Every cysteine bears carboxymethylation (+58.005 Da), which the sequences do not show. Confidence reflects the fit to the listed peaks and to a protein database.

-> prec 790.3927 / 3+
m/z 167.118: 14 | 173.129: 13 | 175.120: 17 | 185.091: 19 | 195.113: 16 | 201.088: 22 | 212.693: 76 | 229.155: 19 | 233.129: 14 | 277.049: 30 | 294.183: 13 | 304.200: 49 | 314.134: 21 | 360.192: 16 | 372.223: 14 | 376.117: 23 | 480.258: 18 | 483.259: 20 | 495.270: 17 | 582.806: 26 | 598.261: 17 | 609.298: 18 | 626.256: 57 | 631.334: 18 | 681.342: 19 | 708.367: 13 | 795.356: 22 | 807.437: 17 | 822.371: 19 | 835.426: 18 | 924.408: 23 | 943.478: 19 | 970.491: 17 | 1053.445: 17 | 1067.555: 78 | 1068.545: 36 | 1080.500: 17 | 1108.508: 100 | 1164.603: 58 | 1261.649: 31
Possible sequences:
1) CDVIHPVTGQPPPYVVEWFK (confidence 0.99)
Elemental formula: C112H161N25O30S | Backbone bonds with an ion: 13 of 19 | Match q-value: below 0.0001
Assignments:
167.118	internal PP-CO
195.113	internal PP
277.049	b(2)
294.183	y(2)
360.192	internal PYV
376.117	b(3)
480.258	y(3)
582.806	y(9)++
598.261	a(5)
609.298	y(4)
626.256	b(5)
631.334	y(10)++
708.367	y(5)
807.437	y(6)
822.371	b(7)
970.491	y(7)
1067.555	y(8)
1108.508	b(10)
1164.603	y(9)
1261.649	y(10)

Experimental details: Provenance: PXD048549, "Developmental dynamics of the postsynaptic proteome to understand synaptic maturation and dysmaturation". Species listed for the study: Callithrix jacchus and Mus musculus. Experimental condition: health: normal; time: adult; extract: postsynaptic density fraction. The enzyme used for digestion was trypsin. Precursors were fragmented using HCD; instrument: Q Exactive HF-X.